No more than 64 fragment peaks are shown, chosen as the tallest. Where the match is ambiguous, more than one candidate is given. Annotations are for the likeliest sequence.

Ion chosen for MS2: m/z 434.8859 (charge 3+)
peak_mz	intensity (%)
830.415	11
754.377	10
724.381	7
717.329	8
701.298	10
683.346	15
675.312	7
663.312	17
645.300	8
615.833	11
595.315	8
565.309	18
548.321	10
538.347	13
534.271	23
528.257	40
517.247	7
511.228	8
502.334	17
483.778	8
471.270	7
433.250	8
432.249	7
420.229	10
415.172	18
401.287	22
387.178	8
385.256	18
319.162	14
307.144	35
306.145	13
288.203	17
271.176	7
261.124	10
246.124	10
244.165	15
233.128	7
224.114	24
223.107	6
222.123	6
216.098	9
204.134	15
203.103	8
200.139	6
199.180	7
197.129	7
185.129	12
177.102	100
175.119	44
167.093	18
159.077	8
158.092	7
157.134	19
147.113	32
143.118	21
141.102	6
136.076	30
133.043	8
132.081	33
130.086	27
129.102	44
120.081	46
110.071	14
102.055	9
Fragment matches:
175.119  y1
288.203  y2
385.256  y3
548.321  y4
158.092  y1-NH3
271.176  y2-NH3
261.124  b5-H2O(2+)
167.093  a1
102.055  imm E
110.071  imm H
136.076  imm Y
Possible identities:
#1 (+57.02)-HSLGSSEYPLR | less likely, 30%
#2 HSLGSSE(+57.02)YPLR | less likely, 5%
#3 other | more likely than not, 65%
The peaks do not settle the modification site.
Precursor neutral mass: 1301.636 Da

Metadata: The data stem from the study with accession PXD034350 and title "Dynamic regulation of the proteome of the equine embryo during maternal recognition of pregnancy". Species sampled: Equus caballus. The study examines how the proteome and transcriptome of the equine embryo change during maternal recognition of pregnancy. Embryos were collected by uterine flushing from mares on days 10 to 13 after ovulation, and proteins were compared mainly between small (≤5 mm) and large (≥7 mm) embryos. Experimental condition: material: embryo (conceptus). For digestion, trypsin was used. Data were collected with HCD fragmentation on Q Exactive HF.